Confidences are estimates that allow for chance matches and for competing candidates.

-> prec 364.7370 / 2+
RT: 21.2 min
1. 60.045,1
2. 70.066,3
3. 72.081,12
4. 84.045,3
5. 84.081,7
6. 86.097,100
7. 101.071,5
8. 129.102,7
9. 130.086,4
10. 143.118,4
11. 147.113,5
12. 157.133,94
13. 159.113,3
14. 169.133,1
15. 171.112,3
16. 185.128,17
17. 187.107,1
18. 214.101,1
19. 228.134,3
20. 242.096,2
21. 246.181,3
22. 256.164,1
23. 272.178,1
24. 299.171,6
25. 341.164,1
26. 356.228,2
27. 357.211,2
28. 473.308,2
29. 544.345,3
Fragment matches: y1 at 147.11, y2 at 246.18, y4 at 473.31, y5 at 544.35, b2 at 185.13, b3 at 256.16, y1-18 at 129.10, y1-17 at 130.09, y3-18 at 356.23, y3-17 at 357.21, a2 at 157.13, int AV-28 at 143.12, int AV at 171.11, int VQ at 228.13, int AVQ at 299.17, immonium V at 72.08, immonium Q-17 at 84.05, immonium K-17 at 84.08, immonium L/I at 86.10, immonium Q at 101.07
First choice: ALAVQVK, probability 0.95
Mods: none
Chemical formula: C33H61N9O9
Monoisotopic mass: 727.4592 Da
Intensity explained: 95%
Cleavages seen: 4 of 6
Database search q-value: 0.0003
Neutral mass: 727.459 Da
Order not shown by the fragments: A1-L2, V4-Q5

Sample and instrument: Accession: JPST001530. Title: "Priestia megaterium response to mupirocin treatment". Sample: Priestia megaterium NBRC 15308 = ATCC 14581. Experimental condition: strain: NBRC 15308 (ATCC 14581). The peptides come from proteins digested with trypsin. Mass spectrometer: Q Exactive.